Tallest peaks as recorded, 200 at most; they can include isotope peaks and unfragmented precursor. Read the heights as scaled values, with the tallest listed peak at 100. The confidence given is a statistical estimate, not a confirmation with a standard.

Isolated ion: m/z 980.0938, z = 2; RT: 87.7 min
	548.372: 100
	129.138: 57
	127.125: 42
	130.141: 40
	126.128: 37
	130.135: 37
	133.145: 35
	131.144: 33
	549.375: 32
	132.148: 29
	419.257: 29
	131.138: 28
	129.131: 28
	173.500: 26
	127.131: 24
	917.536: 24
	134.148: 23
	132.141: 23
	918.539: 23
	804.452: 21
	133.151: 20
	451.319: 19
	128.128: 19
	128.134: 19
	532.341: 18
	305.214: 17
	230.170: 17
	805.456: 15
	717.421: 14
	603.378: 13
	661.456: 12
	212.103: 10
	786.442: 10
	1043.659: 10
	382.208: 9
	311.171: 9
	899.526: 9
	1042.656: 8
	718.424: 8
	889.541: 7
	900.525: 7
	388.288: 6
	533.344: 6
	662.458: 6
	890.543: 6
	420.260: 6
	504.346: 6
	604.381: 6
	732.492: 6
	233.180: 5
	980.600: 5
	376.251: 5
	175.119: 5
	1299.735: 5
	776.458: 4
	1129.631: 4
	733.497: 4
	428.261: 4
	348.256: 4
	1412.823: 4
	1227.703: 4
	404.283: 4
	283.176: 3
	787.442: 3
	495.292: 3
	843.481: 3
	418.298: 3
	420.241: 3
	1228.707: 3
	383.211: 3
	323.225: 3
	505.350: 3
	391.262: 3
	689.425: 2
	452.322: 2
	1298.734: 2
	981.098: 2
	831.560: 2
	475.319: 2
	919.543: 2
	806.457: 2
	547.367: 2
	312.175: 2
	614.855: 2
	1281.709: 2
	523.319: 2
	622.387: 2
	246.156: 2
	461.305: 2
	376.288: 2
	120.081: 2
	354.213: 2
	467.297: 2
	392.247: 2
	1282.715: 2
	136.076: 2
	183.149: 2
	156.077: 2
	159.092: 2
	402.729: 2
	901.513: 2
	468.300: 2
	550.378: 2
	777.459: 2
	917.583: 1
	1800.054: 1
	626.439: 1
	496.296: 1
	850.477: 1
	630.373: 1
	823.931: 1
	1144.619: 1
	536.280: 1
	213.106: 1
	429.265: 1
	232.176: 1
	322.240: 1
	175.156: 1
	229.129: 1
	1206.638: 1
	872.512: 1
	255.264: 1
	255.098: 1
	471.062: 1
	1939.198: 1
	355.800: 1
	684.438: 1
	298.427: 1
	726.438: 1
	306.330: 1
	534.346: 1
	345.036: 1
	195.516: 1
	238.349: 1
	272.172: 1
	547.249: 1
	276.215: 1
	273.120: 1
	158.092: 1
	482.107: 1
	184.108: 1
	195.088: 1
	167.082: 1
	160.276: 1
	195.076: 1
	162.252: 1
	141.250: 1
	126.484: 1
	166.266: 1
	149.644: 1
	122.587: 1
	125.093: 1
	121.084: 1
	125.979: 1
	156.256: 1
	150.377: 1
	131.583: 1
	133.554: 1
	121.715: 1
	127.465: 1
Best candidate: [+304.2071]-NIANSLPNVALPK[+304.2071]
ID confidence: 99%
Competing matches: none close
Modified residues: a TMTpro tag on the N-terminus and a TMTpro tag on K13
Formula: C76[13C]14H153N19[15N]4O24
Calculated mass: 1958.1810 Da
Precursor mass error: -4.1 ppm
Bonds covered: 11 of 12
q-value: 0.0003
Precursor neutral mass: 1958.173 Da
Assignments: [(126.128, "tag reporter"), (127.125, "tag reporter"), (127.131, "tag reporter"), (128.128, "tag reporter"), (128.134, "tag reporter"), (129.131, "tag reporter"), (129.138, "tag reporter"), (130.135, "tag reporter"), (130.141, "tag reporter"), (131.138, "tag reporter"), (131.144, "tag reporter"), (132.141, "tag reporter"), (132.148, "tag reporter"), (133.145, "tag reporter"), (133.151, "tag reporter"), (134.148, "tag reporter"), (184.108, "internal PN-CO"), (212.103, "internal PN"), (213.106, "internal PN 13C"), (273.120, "internal ANS"), (305.214, "cleaved tag"), (311.171, "internal PNV"), (312.175, "internal PNV 13C"), (382.208, "internal PNVA"), (383.211, "internal PNVA 13C"), (391.262, "a1"), (419.257, "b1"), (420.260, "b1 13C"), (451.319, "y1"), (452.322, "y1 13C"), (495.292, "internal PNVAL"), (496.296, "internal PNVAL 13C"), (504.346, "a2"), (505.350, "a2 13C"), (532.341, "b2"), (533.344, "b2 13C"), (534.346, "b2 13C2"), (548.372, "y2"), (549.375, "y2 13C"), (550.378, "y2 13C2"), (603.378, "b3"), (604.381, "b3 13C"), (661.456, "y3"), (662.458, "y3 13C"), (689.425, "a4"), (717.421, "b4"), (718.424, "b4 13C"), (732.492, "y4"), (733.497, "y4 13C"), (776.458, "a5"), (777.459, "a5 13C"), (786.442, "b5-H2O"), (787.442, "b5-H2O 13C"), (804.452, "b5"), (805.456, "b5 13C"), (806.457, "b5 13C2"), (831.560, "y5"), (889.541, "a6"), (890.543, "a6 13C"), (899.526, "b6-H2O"), (900.525, "b6-H2O 13C"), (917.536, "b6"), (918.539, "b6 13C"), (919.543, "b6 13C2"), (1042.656, "y7"), (1043.659, "y7 13C"), (1227.703, "b9"), (1228.707, "b9 13C"), (1281.709, "b10-NH3"), (1282.715, "b10-NH3 13C"), (1298.734, "b10")]

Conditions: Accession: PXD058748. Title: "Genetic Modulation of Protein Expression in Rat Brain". The sample derives from Rattus norvegicus. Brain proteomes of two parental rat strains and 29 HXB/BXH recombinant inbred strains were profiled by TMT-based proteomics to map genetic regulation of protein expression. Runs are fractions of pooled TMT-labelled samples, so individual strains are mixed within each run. Experimental condition: material: whole brain. Proteins were proteolysed with trypsin. Instrument: Orbitrap Fusion, HCD.